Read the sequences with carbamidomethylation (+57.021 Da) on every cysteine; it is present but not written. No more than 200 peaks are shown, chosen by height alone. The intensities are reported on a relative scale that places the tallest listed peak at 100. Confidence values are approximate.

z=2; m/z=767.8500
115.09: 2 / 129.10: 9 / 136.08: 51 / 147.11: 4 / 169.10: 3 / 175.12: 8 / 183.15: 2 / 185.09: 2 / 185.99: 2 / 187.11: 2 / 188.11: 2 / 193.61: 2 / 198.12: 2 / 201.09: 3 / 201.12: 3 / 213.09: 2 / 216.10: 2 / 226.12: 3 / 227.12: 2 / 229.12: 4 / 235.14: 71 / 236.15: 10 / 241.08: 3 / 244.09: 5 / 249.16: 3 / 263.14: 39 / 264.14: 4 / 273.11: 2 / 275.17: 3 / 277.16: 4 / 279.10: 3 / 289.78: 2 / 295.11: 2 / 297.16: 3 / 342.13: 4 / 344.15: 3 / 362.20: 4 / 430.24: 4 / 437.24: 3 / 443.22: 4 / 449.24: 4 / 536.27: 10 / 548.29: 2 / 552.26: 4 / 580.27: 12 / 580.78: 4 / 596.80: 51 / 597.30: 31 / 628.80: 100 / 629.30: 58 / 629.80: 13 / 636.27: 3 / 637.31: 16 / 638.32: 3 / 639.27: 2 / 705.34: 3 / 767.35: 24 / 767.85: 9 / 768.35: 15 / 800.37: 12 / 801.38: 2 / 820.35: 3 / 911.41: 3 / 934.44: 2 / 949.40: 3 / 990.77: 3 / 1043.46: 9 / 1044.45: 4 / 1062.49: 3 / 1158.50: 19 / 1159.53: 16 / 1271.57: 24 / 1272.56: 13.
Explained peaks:
- 129.10: y1-H2O
- 136.08: Imm-Y
- 147.11: y1
- 201.12: y2-NH3
- 216.10: internal-SGA
- 229.12: internal-LD
- 235.14: a2
- 236.15: a2 isotope
- 244.09: internal-DQ
- 263.14: b2
- 264.14: b2 isotope
- 275.17: y3
- 344.15: internal-LDD
- 362.20: y4
- 449.24: y5
- 536.27: y6
- 637.31: y7
- 638.32: y7 isotope
- 800.37: y8
- 801.38: y8 isotope
- 911.41: y9-NH3
- 1043.46: y10
- 1158.50: y11
- 1271.57: y12
- 1272.56: y12 isotope
Proposed peptides: {"YVLDDQYTSSSGAK picked at isotope +1": "90%"}
Matched intensity: 43%
Backbone bonds with an ion: 10 of 13
Protein: Tyrosine-protein kinase Tec (TEC, P42680)
Precursor neutral mass: 1533.685 Da (M+1 peak)

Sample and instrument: Organism: Homo sapiens. Sample conditions: material: erythroid cells differentiated from umbilical cord blood; fraction: SCX fraction 1; method: label-free, Q Exactive. Digestion: trypsin. Spectra were acquired by HCD fragmentation.